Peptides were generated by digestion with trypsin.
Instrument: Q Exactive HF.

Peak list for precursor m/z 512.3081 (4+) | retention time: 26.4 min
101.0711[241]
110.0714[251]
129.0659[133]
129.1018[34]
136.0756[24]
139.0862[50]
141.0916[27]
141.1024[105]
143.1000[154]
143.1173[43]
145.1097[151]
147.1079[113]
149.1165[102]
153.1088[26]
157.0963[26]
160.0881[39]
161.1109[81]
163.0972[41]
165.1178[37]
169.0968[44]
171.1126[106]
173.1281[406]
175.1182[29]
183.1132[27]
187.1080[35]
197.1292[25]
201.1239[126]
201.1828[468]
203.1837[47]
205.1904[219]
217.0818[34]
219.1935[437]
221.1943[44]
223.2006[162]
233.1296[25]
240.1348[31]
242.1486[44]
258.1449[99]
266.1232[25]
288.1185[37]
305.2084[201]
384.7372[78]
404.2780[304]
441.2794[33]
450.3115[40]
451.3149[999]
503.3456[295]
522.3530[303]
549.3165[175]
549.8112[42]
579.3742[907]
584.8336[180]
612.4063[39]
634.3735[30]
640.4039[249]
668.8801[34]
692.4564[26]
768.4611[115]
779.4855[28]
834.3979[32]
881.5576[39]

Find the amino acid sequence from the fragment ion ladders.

The precursor is at m/z 512.3081, its charge is 4+, and its neutral mass is 2045.203 Da.

y series read C-terminus first; origin at water plus a proton (19.018):
y1 451.3149: +432.2971 = K(+304.21)
y2 522.3530: +71.0381 = A
y3 579.3742: +57.0212 = G
y4 692.4564: +113.0822 = L/I
y5 779.4855: +87.0291 = S
Going from the last y ion to the whole peptide (MH+): 1266.73 = residues left unassigned

Start at 1.007 (a proton) and follow the b series from the N-terminus:
b1 404.2780: +403.2707 = V with the terminal +304.21
b2 503.3456: +99.0676 = V
b3 640.4039: +137.0583 = H
b4 768.4611: +128.0572 = Q
b5 881.5576: +113.0965 = L/I

Across the two ladders, b 881.5576 to the complement of y 779.4855: 386.17 = residues left unassigned

Result: [+304.2054]-VVHQL{386.17}SLGAK[+304.2054], incomplete where a mass is shown. Leu and Ile weigh the same, so both are written L.

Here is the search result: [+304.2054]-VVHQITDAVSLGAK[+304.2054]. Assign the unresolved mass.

386.17 Da is TDAV, whose residues add up to 386.180.
The whole peptide comes to 2045.209 Da, against 2045.203 measured.

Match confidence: secure
Matched peaks: y_1 at 451.31 | y_2 at 522.35 | y_3 at 579.37 | y_4 at 692.46 | y_5 at 779.49 | b_1 at 404.28 | b_2 at 503.35 | b_3 at 640.40 | b_4 at 768.46 | b_4++ at 384.74 | b_5 at 881.56 | b_5++ at 441.28 | b_7++ at 549.32 | b_8++ at 584.83 | b_9++ at 634.37 | b_10-H2O++ at 668.88 | a_3 at 612.41 | internal GA at 129.07 | internal AV-CO at 143.12 | internal VS-H2O at 169.10 | internal AV at 171.11 | internal SL-CO at 173.13 | internal SL-H2O at 183.11 | internal VS at 187.11 | internal SL at 201.12 | internal TD at 217.08 | internal AVS-H2O at 240.13 | internal QI at 242.15 | internal AVS at 258.14 | internal HQ at 266.12 | internal TDA at 288.12 | immonium Q at 101.07 | immonium H at 110.07